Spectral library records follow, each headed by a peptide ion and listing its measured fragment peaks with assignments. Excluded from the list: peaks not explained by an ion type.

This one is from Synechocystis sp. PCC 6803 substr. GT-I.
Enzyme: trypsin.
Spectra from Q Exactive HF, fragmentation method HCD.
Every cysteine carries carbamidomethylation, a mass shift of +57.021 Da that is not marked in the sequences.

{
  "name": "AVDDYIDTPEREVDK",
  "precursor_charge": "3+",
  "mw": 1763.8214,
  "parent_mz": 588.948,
  "ions": [[129.102, 8, "y1-H2O"], [130.086, 6, "y1-NH3"], [136.076, 38, "Y immonium"], [143.118, 100, "a2"], [147.113, 11, "y1"], [171.113, 31, "b2"], [203.066, 2, "int. DD-CO"], [217.082, 2, "int. DT"], [229.118, 2, "int. ID"], [231.062, 7, "int. DD"], [251.103, 4, "int. DY-CO"], [262.140, 11, "y2"], [279.097, 5, "int. DY"], [286.139, 4, "b3"], [392.182, 4, "int. DYI"], [394.124, 23, "int. DDY"], [401.167, 2, "b4"], [436.727, 4, "y7²⁺"], [487.250, 15, "y8²⁺"], [507.207, 5, "int. DDYI"], [544.764, 9, "y9²⁺"], [601.306, 13, "y10²⁺"], [646.352, 4, "y5"], [682.839, 19, "y11²⁺"], [726.342, 3, "int. PEREVD"], [740.353, 13, "y12²⁺"], [788.859, 7, "y13-H2O²⁺"], [797.865, 60, "y13²⁺"], [847.395, 4, "y14²⁺"], [854.435, 2, "y7-H2O"], [872.447, 23, "y7"], [973.491, 13, "y8"], [1070.507, 4, "y9-H2O"], [1088.523, 29, "y9"], [1201.602, 8, "y10"]]
}
Probability: 99%

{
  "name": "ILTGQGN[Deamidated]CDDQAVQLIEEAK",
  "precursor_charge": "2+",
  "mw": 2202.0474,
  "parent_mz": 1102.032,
  "ions": [[199.181, 33, "a2"], [215.139, 13, "int. LT"], [218.150, 38, "y2"], [227.176, 39, "b2"], [287.135, 36, "int. TGQ"], [328.223, 12, "b3"], [329.182, 21, "y3-H2O"], [344.157, 13, "int. TGQG"], [347.192, 28, "y3"], [400.219, 24, "int. LTGQ"], [458.224, 20, "y4-H2O"], [476.236, 100, "y4"], [513.303, 13, "b5"], [589.319, 64, "y5"], [702.404, 57, "y6"], [813.441, 27, "y7-NH3"], [830.462, 84, "y7"], [845.885, 14, "y15²⁺"], [929.531, 45, "y8"], [929.909, 11, "y17-NH3²⁺"], [979.938, 12, "y18-H2O²⁺"], [980.438, 21, "y18-NH3²⁺"], [988.947, 21, "y18²⁺"], [1000.569, 43, "y9"], [1093.028, 16, "p-H2O²⁺"], [1093.522, 33, "p-NH3²⁺"], [1111.605, 11, "y10-NH3"], [1128.627, 29, "y10"], [1243.655, 24, "y11"], [1274.534, 10, "b12"], [1358.682, 44, "y12"], [1373.602, 11, "b13"], [1501.663, 15, "b14"], [1518.711, 31, "y13"], [1633.739, 52, "y14"], [1690.761, 93, "y15"], [1875.841, 16, "y17"], [1976.887, 11, "y18"]]
}
Probability: 99%

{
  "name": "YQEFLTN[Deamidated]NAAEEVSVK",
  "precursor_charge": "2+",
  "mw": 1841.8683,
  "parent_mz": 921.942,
  "ions": [[130.086, 3, "y1-NH3"], [136.076, 81, "Y immonium"], [147.113, 8, "y1"], [246.181, 4, "y2"], [249.123, 5, "int. EF-CO"], [258.109, 15, "int. QE"], [261.160, 3, "int. FL"], [264.134, 6, "a2"], [275.103, 24, "b2-NH3"], [277.118, 12, "int. EF"], [292.129, 87, "b2"], [333.213, 23, "y3"], [372.192, 4, "int. EFL-H2O"], [387.165, 3, "int. QEF-H2O"], [390.202, 8, "int. EFL"], [393.176, 3, "a3"], [404.145, 7, "b3-NH3"], [405.177, 11, "int. QEF"], [421.172, 60, "b3"], [432.282, 13, "y4"], [518.261, 4, "int. QEFL"], [540.245, 8, "a4"], [551.213, 6, "b4-NH3"], [561.324, 13, "y5"], [568.240, 18, "b4"], [653.330, 7, "a5"], [681.325, 5, "b5"], [690.367, 11, "y6"], [761.404, 13, "y7"], [782.370, 3, "b6"], [832.441, 17, "y8"], [946.484, 29, "y9"], [1043.503, 3, "y10-H2O"], [1044.490, 3, "y10-NH3"], [1061.511, 57, "y10"], [1144.546, 6, "y11-H2O"], [1162.559, 100, "y11"], [1257.633, 4, "y12-H2O"], [1275.643, 42, "y12"], [1404.711, 3, "y13-H2O"], [1422.712, 29, "y13"], [1533.742, 8, "y14-H2O"], [1551.754, 29, "y14"]]
}
Probability: 98%

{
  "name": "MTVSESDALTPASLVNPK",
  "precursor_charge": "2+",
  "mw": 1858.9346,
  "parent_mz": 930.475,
  "ions": [[129.102, 4, "y1-H2O"], [147.113, 4, "y1"], [187.108, 4, "int. VS"], [201.124, 3, "int. TV"], [205.101, 6, "a2"], [215.085, 27, "b2-H2O"], [217.082, 5, "int. SE"], [233.096, 15, "b2"], [244.166, 19, "y2"], [304.113, 3, "int. SES"], [314.153, 24, "b3-H2O"], [332.164, 5, "b3"], [341.182, 5, "y3-NH3"], [358.209, 26, "y3"], [401.184, 6, "b4-H2O"], [419.196, 6, "b4"], [457.278, 8, "y4"], [468.284, 4, "int. PASLV"], [530.227, 7, "b5-H2O"], [548.239, 3, "b5"], [570.362, 5, "y5"], [582.325, 10, "int. PASLVN"], [657.392, 8, "y6"], [750.297, 5, "b7"], [803.317, 7, "b8-H2O"], [821.335, 5, "b8"], [825.483, 100, "y8"], [916.411, 5, "b9-H2O"], [926.531, 66, "y9"], [1035.466, 4, "b10"], [1039.615, 36, "y10"], [1110.652, 22, "y11"], [1225.680, 23, "y12"], [1312.712, 37, "y13"], [1441.754, 12, "y14"], [1510.775, 3, "y15-H2O"], [1528.786, 26, "y15"]]
}
Probability: 99%